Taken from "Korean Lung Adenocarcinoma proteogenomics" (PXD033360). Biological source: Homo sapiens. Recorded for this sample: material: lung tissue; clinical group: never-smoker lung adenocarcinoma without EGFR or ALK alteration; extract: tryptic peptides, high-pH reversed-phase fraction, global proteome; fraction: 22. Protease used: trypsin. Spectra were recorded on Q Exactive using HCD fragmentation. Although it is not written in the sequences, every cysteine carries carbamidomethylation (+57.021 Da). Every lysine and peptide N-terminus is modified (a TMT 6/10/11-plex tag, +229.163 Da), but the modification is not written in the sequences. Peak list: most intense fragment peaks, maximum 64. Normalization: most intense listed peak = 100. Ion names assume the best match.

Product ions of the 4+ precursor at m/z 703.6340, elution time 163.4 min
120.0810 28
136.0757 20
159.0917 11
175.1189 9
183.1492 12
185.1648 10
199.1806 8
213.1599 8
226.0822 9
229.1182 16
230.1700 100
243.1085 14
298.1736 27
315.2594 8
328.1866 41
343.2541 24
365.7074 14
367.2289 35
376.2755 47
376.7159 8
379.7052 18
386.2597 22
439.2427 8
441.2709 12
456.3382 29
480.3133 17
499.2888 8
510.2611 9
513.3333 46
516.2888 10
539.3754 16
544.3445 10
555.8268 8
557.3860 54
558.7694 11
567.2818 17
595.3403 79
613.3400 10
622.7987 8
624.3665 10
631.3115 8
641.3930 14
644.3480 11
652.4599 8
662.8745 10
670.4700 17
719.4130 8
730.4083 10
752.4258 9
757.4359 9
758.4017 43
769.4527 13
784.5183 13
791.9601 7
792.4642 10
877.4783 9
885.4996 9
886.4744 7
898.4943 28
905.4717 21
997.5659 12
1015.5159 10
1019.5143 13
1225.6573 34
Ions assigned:
- 230.17: whole tag
- 595.34: b3
- 376.28: y1
- 513.33: y2
- 758.40: b4
- 328.19: int(IVD)
- 367.23: b1
- 120.08: immonium F
- 898.49: y5
- 298.17: b3++
- 905.47: b5
- 136.08: immonium Y
- 379.71: b4++
- 567.28: b7++
- 480.31: b2
- 229.12: int(ID)
- 641.39: y3
- 243.11: int(NQ)
- 1019.51: b6
- 769.45: y4
- 997.57: y6
- 441.27: int(IIVD)
- 558.77: b7-NH3++
- 662.87: y9++
- 624.37: y3-NH3
- 613.34: y8++
- 185.16: int(IV-CO)
- 730.41: a4
- 877.48: a5
- 510.26: b6++
- 752.43: y4-NH3
- 555.83: y7++
- 719.41: y10++
- 622.80: b8-NH3++
- 631.31: b8++
- 376.72: y4-NH3++
- 499.29: y6++
- 213.16: int(IV)
Peptide call: HIDYFNNQIIVDLVEQQHK
Estimated confidence: very high
Chemical formula: C122[13C]8H201N31[15N]2O36
Precursor error: -1.9 ppm
Explained intensity: 68%
Protein's organism: Homo sapiens
Precursor neutral mass: 2810.507 Da
Likely interfering peptide: LITINQQWKPIEELQNVQR [z=4] - y1 175.12, b2 456.34, y4 516.29, b3 557.39, y5 644.35, b4 670.47, y6 757.44, b5 784.52, y7 886.47, y8 1015.52, y10 1225.66